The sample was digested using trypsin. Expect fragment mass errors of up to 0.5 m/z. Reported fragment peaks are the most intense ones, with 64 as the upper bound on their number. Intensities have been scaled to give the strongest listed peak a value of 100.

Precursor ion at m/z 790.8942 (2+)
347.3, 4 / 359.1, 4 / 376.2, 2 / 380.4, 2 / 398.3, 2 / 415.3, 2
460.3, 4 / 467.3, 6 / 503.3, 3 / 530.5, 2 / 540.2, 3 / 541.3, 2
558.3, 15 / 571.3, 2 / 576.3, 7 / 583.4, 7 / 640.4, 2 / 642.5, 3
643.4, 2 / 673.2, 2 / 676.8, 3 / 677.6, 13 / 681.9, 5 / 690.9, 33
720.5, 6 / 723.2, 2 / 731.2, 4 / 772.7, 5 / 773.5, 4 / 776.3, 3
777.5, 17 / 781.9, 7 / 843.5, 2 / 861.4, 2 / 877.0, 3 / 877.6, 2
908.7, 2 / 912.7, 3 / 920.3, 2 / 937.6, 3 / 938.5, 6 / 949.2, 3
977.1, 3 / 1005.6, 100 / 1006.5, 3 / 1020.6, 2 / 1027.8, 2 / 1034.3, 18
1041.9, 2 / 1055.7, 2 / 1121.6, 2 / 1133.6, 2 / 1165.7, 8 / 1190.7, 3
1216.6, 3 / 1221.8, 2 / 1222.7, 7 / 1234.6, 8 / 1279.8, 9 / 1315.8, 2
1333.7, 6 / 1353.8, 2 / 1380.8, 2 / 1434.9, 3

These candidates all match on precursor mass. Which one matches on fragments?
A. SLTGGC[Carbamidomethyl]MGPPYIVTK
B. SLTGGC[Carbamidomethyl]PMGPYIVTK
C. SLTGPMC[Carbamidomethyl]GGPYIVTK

Candidate B: SLTGGC[Carbamidomethyl]PMGPYIVTK. The b and y ion matches total 19 for A, 22 for B and 15 for C.

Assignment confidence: very strong
Fragment matches: y3 at 347.3, y4 at 460.3, y6 at 720.5, y7 at 777.5, y8 at 908.7, y9 at 1005.6, y9(2+) at 503.3, y10 at 1165.7, y10(2+) at 583.4, y11 at 1222.7, y12 at 1279.8, y12(2+) at 640.4, y13 at 1380.8, y13(2+) at 690.9, b6 at 576.3, b9 at 861.4, b11 at 1121.6, b12 at 1234.6, b13 at 1333.7, b5-H2O at 398.3, b6-H2O at 558.3, b9-H2O at 843.5, b12-H2O at 1216.6, y9+i at 1006.5